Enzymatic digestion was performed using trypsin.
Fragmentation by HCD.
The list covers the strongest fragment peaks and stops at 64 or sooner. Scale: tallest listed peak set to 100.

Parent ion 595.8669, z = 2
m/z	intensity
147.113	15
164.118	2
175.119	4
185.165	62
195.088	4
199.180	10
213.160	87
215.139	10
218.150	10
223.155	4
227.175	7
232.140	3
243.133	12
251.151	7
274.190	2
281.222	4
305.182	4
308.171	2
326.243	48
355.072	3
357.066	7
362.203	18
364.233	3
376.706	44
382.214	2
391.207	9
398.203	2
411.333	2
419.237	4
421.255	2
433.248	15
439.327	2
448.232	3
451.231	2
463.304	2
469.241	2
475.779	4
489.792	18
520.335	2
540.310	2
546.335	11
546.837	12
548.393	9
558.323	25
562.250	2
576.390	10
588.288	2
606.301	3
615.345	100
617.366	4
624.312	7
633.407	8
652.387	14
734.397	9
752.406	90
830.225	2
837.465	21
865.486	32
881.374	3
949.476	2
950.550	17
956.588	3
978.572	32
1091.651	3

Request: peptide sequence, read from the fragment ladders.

For the precursor at m/z 595.8669 in charge state 2+, the neutral mass is 1189.719 Da.

The y-ion series, read from the C-terminus, with a start of 19.018 (water plus a proton):
y1 147.113: +128.095 = K
y2 218.150: +71.037 = A
y3 305.182: +87.032 = S
y4 362.203: +57.021 = G
y6 558.323: +196.120 = possibly P + V
y7 615.345: +57.022 = G
y8 752.406: +137.061 = H
y9 865.486: +113.080 = L/I
y10 978.572: +113.086 = L/I
y11 1091.651: +113.079 = L/I
Final y -> MH+: 99.08 = V

b series | from N-terminus | start H+ (1.007):
b2 213.160: +212.153 = possibly L/I + V
b3 326.243: +113.083 = L/I
b4 439.327: +113.084 = L/I
b5 576.390: +137.063 = H
b6 633.407: +57.017 = G

From these steps alone: VLLLHG(196.120 Da)GSAK. L stands for leucine or isoleucine, which have the same mass.

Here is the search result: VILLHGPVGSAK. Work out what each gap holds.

The gap of 196.120 is PV, calculated 196.121.
The whole peptide comes to 1189.718 Da, against 1189.719 measured.

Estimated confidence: 0.99
Identified fragments:
| m/z | ion |
|---|---|
| 147.11 | y_1+ |
| 185.17 | a_2+ |
| 195.09 | internal-HG |
| 199.18 | internal-IL-CO |
| 213.16 | b_2+ |
| 218.15 | y_2+ |
| 223.16 | internal-LH-CO |
| 227.18 | internal-IL |
| 251.15 | internal-LH |
| 305.18 | y_3+ |
| 308.17 | internal-LHG |
| 326.24 | b_3+ |
| 362.20 | y_4+ |
| 364.23 | internal-LLH |
| 376.71 | y_8++ |
| 391.21 | internal-HGPV |
| 411.33 | a_4+ |
| 421.26 | internal-LLHG |
| 433.25 | y_9++ |
| 439.33 | b_4+ |
| 489.79 | y_10++ |
| 540.31 | y_6-H2O+ |
| 546.34 | y_11++ |
| 546.84 | y_11++ iso1 |
| 548.39 | a_5+ |
| 558.32 | y_6+ |
| 576.39 | b_5+ |
| 615.35 | y_7+ |
| 633.41 | b_6+ |
| 734.40 | y_8-H2O+ |
| 752.41 | y_8+ |
| 865.49 | y_9+ |
| 978.57 | y_10+ |
| 1091.65 | y_11+ |